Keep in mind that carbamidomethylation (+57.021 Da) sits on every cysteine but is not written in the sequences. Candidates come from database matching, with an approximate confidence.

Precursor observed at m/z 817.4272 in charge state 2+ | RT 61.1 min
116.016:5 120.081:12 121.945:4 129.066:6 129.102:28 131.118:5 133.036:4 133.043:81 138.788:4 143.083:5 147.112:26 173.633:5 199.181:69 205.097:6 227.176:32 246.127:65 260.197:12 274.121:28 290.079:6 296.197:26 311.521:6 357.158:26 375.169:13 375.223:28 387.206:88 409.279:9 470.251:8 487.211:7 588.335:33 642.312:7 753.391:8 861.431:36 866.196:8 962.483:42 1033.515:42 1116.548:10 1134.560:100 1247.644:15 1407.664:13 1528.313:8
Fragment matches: 147.112 = y1; 260.197 = y2; 375.223 = y3; 588.335 = y5; 861.431 = y8; 962.483 = y9; 1033.515 = y10; 1134.560 = y11; 1247.644 = y12; 1407.664 = y13; 227.176 = b2; 387.206 = b3; 129.102 = y1-H2O; 1116.548 = y11-H2O; 199.181 = a2; 246.127 = IC-CO internal; 274.121 = IC internal; 357.158 = CIT-H2O internal; 375.169 = CIT internal; 133.043 = Imm-C(cam)
Suggested sequence: LICITATGTDNVDIK
Confidence: confident
Not ruled out: none
PTMs: only the fixed ones
Calculated mass: 1632.8393 Da
Explained intensity: 84%
Cleavages seen: 10 of 14
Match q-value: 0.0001
Residues whose order the peaks leave open: G8-D10, N11-V12

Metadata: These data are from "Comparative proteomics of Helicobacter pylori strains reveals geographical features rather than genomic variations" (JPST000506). Sample conditions: organism: Helicobacter pylori. Digestion enzyme: trypsin.